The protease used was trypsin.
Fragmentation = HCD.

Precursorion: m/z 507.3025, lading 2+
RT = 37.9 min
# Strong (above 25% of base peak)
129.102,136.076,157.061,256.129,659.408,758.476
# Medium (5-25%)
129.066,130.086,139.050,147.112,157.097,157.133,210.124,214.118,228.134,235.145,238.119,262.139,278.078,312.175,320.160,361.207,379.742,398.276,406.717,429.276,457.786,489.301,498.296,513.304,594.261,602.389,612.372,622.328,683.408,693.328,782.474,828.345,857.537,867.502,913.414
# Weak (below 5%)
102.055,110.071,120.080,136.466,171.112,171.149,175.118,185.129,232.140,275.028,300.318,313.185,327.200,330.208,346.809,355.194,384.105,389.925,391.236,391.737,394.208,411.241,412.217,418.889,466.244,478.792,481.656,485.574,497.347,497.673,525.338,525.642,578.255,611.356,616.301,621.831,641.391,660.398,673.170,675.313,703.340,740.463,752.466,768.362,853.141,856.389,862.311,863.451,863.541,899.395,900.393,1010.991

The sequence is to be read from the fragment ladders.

Precursor record: m/z 507.3025 | charge 2+ | neutral mass 1012.590 Da.

The y series goes from the C-terminus, and its starting value is water plus a proton (19.018):
y1 147.112: +128.094 = K
y2 262.139: +115.027 = D
y3 361.207: +99.068 = V
y4 489.301: +128.094 = K
y5 602.389: +113.088 = L/I
y6 659.408: +57.019 = G
y7 758.476: +99.068 = V
y8 857.537: +99.061 = V
Step from the final y ion to the whole peptide (MH+): 156.06 = residues left unassigned

Reading the b ions from the N-terminus, with a proton (1.007) as the start:
b? 157.061: +156.054 = residues left unassigned
b? 256.129: +99.068 = V
b? 355.194: +99.065 = V
b? 412.217: +57.023 = G
b? 752.466: +340.249 = residues left unassigned
Step from the last b ion to MH+ less water: 243.12 = a gap that fits D + K, or R + S (order open)

These singly charged ions give only part of the sequence: <156.054>VVGLKVDK. Any L could be I.

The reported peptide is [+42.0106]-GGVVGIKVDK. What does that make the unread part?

The gap of 156.054 is [+42.0106]-GG, calculated 156.053.
Peptide mass: 1012.592 Da (calculated).

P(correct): 0.99
Annotated peaks:
a2 129.066
y1-H2O 129.102
y1-NH3 130.086
b2-H2O 139.050
y1 147.112
b2 157.061
internal GV 157.097
internal GI 171.112
a3 228.134
b3-H2O 238.119
b3 256.129
y2 262.139
internal GVVG 313.185
b7^2 327.200
y6^2 330.208
b4 355.194
y3 361.207
y7^2 379.742
b5-H2O 394.208
internal VGIK 398.276
b5 412.217
y8^2 429.276
y9^2 457.786
y4 489.301
p-H2O^2 498.296
y5 602.389
y6-H2O 641.391
y6 659.408
y7-H2O 740.463
b8 752.466
y7 758.476
y8 857.537